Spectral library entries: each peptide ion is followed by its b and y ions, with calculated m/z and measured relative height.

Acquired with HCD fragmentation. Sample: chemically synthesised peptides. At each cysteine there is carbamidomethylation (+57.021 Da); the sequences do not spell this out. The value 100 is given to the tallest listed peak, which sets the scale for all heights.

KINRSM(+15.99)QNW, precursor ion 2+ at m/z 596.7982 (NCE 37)
205.097 68 y1+
242.186 20 b2+
319.140 56 y2+
373.703 32 b6++
437.732 40 b7++
494.753 60 b8++
512.330 52 b4+
599.362 32 b5+
746.398 56 b6+
874.456 52 b7+
951.410 100 y7+
988.499 40 b8+
1064.494 64 y8+

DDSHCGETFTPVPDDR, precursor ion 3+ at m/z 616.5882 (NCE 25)
175.119 5 y1+
251.616 4 y4++
290.146 14 y2+
349.677 26 y6++
400.201 15 y7++
451.651 2 b8++
455.152 2 b4+
502.226 46 y4+
525.185 7 b9++
575.709 29 b10++
601.294 5 y5+
624.235 2 b11++
698.347 100 y6+
799.394 13 y7+
801.247 8 b7+
902.294 21 b8+
946.463 2 y8+
1049.363 15 b9+
1150.411 14 b10+

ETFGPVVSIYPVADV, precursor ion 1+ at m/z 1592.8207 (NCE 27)
500.271 100 y5+
631.309 17 b6+
663.335 97 y6+
730.377 39 b7+
817.409 17 b8+
863.451 15 y8+
930.493 23 b9+
1093.556 37 b10+
1215.662 6 y12+

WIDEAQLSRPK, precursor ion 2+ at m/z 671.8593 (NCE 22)
244.166 51 y2+
300.171 37 b2+
400.267 13 y3+
415.198 11 b3+
464.764 11 y8++
487.299 30 y4+
522.278 45 y9++
544.240 12 b4+
550.280 9 b9++
578.820 20 y10++
600.383 29 y5+
615.277 10 b5+
728.441 33 y6+
743.336 9 b6+
799.478 30 y7+
856.420 9 b7+
928.521 24 y8+
943.452 5 b8+
1043.548 100 y9+
1099.553 39 b9+
1156.632 8 y10+

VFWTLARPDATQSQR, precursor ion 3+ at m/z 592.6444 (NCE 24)
247.144 14 b2+
433.223 2 b3+
529.771 3 y9++
534.271 2 b4+
565.289 15 y10++
621.831 17 y11++
672.355 38 y12++
690.353 2 y6+
765.395 100 y13++
838.929 12 y14++
902.433 2 y8+

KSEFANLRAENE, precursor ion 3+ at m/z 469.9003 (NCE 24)
148.060 33 y1+
173.092 2 b3++
216.134 3 b2+
262.103 7 y2+
282.145 7 b5++
339.166 3 b6++
345.177 11 b3+
395.708 1 b7++
473.759 23 b8++
492.245 44 b4+
509.277 17 b9++
563.282 21 b5+
573.799 65 b10++
618.284 6 y5+
630.820 100 b11++
677.325 18 b6+
731.368 2 y6+
845.411 2 y7+
916.448 1 y8+

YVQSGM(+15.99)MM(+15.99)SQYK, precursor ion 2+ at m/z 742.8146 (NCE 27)
147.113 19 y1+
263.139 52 b2+
310.176 27 y2+
391.198 35 b3+
402.175 8 y6++
478.230 12 b4+
525.267 14 y4+
547.719 7 y9++
611.749 50 y10++
661.283 10 y11++
672.302 21 y5+
950.378 9 y7+
1007.399 37 y8+
1094.432 100 y9+
1222.490 48 y10+

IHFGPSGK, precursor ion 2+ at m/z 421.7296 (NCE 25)
147.113 3 y1+
204.134 3 y2+
251.150 48 b2+
365.188 100 y7++
388.219 6 y4+
398.219 11 b3+
445.241 20 y5+
455.240 1 b4+
592.309 94 y6+
696.346 2 b7+
729.368 7 y7+